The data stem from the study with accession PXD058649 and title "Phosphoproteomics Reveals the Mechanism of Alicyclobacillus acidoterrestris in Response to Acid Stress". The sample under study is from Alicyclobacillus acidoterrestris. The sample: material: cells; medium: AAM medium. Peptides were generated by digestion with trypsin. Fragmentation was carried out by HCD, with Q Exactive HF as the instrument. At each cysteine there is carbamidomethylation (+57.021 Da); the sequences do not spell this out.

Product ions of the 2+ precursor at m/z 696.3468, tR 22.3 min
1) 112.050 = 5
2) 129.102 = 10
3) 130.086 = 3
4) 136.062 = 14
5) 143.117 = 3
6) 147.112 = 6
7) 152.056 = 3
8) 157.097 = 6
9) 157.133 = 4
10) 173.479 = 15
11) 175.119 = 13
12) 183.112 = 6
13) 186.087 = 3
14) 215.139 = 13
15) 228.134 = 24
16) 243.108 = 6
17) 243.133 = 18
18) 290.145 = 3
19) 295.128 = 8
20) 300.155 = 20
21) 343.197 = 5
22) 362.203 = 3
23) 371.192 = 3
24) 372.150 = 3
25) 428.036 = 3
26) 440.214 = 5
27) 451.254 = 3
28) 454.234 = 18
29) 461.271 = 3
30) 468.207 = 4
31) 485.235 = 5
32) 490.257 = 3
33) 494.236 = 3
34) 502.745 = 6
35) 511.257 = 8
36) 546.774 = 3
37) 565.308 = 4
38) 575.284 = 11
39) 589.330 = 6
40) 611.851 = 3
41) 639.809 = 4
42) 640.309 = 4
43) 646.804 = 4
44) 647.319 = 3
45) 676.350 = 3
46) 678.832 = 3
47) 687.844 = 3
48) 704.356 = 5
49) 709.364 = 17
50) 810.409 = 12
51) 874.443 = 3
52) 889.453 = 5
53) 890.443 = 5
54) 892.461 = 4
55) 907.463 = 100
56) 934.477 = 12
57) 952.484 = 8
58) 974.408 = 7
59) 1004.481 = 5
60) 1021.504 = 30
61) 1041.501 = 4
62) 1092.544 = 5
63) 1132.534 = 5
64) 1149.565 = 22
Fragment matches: 175.119 -> y(1), 290.145 -> y(2), 565.308 -> y(4), 709.364 -> y(6), 810.409 -> y(7), 907.463 -> y(8), 454.234 -> y(8)²⁺, 1021.504 -> y(9), 511.257 -> y(9)²⁺, 1092.544 -> y(10), 546.774 -> y(10)²⁺, 1149.565 -> y(11), 575.284 -> y(11)²⁺, 639.809 -> y(12)²⁺, 243.133 -> b(2), 300.155 -> b(3), 371.192 -> b(4), 485.235 -> b(5), 889.453 -> y(8)-H2O, 890.443 -> y(8)-NH3, 1004.481 -> y(9)-NH3, 502.745 -> y(9)-NH3²⁺, 1132.534 -> y(11)-NH3, 468.207 -> b(5)-NH3, 215.139 -> a(2), 343.197 -> a(4), 186.087 -> AN internal, 243.108 -> GAN internal, 372.150 -> EGAN internal, 640.309 -> y(12)²⁺ 13C
Possible sequences:
- LEGANPTGSFKDR [0.99]
Mods: none
Molecular formula: C59H94N18O21
Calculated mass: 1390.6841 Da
Precursor mass error: -3.6 ppm
Share of listed intensity explained: 64%
Cleavages seen: 10 of 12
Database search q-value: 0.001
Protein match: Threonine synthase (thrC, T0DF64)
Position in protein: 56-68
Measured neutral mass: 1390.679 Da
Residues whose order the peaks leave open: G8-S9, F10-K11